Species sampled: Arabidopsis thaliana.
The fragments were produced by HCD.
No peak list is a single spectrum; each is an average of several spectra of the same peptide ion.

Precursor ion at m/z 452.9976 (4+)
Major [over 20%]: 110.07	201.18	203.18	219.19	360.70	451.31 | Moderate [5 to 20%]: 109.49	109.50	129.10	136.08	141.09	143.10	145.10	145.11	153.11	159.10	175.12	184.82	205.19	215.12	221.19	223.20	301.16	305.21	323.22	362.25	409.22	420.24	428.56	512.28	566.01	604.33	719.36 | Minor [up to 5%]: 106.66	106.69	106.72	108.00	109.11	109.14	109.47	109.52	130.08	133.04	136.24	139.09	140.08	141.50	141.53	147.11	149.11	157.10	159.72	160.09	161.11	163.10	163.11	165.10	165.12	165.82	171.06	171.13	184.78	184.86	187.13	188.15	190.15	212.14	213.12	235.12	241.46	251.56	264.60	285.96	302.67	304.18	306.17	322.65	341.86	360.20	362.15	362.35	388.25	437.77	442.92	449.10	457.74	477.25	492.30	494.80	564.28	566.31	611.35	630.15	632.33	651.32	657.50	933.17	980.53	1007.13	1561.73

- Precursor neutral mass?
  Result 1807.961 Da; calc: (m/z − 1.00728) × 4.

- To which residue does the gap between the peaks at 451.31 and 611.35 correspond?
  The gap comes to 160.04. The residue that fits is cysteine (C) with carbamidomethylation, residue mass 160.03.

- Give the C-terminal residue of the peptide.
  It is lysine (K).

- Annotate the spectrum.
  451.31 -> y1 | 611.35 -> y2 | 306.17 -> y2²⁺ | 420.24 -> b1 | 477.25 -> b2 | 564.28 -> b3 | 360.70 -> b4²⁺ | 409.22 -> b5²⁺ | 457.74 -> b6²⁺ | 301.16 -> int. GSR | 110.07 -> imm. H | 133.04 -> imm. C(cam) | 305.21 -> tag ion

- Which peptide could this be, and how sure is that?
  - [iTRAQ8plex]-N[Deamidated]GSRPPHFC[Carbamidomethyl]K[iTRAQ8plex] 0.99

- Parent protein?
  Small ribosomal subunit protein eS19z (RPS19A, Q9SGA6), residues 86 to 95; number of other genes with the same peptide: 2.

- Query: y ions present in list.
  y1 and y2.

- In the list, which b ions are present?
  b1, b2, b3, b4, b5 and b6.